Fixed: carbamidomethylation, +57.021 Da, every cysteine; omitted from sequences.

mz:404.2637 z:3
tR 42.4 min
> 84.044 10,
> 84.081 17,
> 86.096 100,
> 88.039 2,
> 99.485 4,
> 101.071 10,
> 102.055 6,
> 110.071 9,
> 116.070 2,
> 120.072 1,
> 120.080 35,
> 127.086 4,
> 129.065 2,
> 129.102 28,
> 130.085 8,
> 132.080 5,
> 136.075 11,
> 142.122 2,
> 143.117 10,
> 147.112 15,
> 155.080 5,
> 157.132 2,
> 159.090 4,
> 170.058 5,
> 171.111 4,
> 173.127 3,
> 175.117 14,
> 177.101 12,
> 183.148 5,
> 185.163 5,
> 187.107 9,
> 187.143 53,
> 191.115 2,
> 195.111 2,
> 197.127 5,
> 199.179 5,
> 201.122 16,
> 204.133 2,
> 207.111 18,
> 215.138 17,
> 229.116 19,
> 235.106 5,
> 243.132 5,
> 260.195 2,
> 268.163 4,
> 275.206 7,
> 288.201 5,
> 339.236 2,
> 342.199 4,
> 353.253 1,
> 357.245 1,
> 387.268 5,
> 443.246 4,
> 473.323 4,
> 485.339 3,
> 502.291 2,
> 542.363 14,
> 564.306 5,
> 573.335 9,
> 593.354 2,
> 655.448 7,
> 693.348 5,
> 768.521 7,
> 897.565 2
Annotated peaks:
Imm-L/I: 86.096
a2: 187.143
y1-H2O: 129.102
int VE: 229.116
b2: 215.138
Imm-K-NH3: 84.081
int VE-CO: 201.122
y1: 147.112
y5: 542.363
Imm-E-H2O: 84.044
int LG-CO: 143.117
y1-NH3: 130.085
y6: 655.448
y2: 275.206
y7: 768.521
Imm-E: 102.055
int GP: 155.080
b2-H2O: 197.127
int EI: 243.132
int LGP: 268.163
int IVE: 342.199
b4: 443.246
int GP-CO: 127.086
int LG: 171.111
y4: 485.339
y8: 897.565
int PIK: 339.236
Top candidate: TIVEILGPIKK
Conf.: 0.99
PTMs: none
Mass error: -0.3 ppm
Explained intensity: 64%
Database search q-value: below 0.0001
Protein match: Phenylalanine--tRNA ligase beta subunit, chloroplastic (pheT, A0T0H4)
Residues: 311-321
Observed mass: 1209.769 Da

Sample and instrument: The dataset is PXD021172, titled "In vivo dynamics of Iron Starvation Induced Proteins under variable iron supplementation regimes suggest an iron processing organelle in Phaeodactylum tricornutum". Sample source (organism): Phaeodactylum tricornutum. The sample: material: cells. The peptides come from proteins digested with trypsin. What were the spectra measured on? Q Exactive Plus.